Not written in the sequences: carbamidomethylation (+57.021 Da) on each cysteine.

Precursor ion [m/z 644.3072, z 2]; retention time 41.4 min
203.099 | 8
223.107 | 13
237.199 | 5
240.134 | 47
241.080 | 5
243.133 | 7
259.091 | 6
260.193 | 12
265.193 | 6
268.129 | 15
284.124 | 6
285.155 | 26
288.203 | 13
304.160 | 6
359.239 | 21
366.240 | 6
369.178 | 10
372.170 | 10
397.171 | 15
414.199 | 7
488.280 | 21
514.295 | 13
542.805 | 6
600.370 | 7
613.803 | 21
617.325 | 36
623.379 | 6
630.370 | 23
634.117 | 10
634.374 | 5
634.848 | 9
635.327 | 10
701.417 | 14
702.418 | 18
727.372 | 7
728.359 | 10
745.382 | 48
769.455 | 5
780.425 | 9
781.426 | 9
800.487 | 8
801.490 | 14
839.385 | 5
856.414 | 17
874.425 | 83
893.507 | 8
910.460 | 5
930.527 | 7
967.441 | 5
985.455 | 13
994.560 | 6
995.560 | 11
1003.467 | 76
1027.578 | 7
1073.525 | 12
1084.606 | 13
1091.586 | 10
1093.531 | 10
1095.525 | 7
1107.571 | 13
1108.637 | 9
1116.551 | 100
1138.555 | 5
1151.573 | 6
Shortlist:
  (carb)-QLEEQEEALR: 99%
Formula: C52H86N16O22; Monoisotopic mass: 1286.6103 Da; Precursor mass error: -8.1 ppm; Explained intensity: 54%; Bonds covered: 8 of 9; Source protein: Death-inducer obliterator 1 (DIDO1, Q9BTC0); Species: Homo sapiens; Order not fixed by the main ion series: L9-R10
Assignments:
241.080 internal EE-H2O
243.133 internal LE
259.091 internal EE
268.129 b2-NH3+
285.155 b2+
288.203 y2+
359.239 y3+
397.171 b3-NH3+
414.199 b3+
488.280 y4+
617.325 y5+
727.372 y6-H2O+
728.359 y6-NH3+
745.382 y6+
856.414 y7-H2O+
874.425 y7+
985.455 y8-H2O+
1003.467 y8+
1116.551 y9+

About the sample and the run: The sample was taken from Homo sapiens. Digest: trypsin. Tandem mass spectra were obtained by HCD.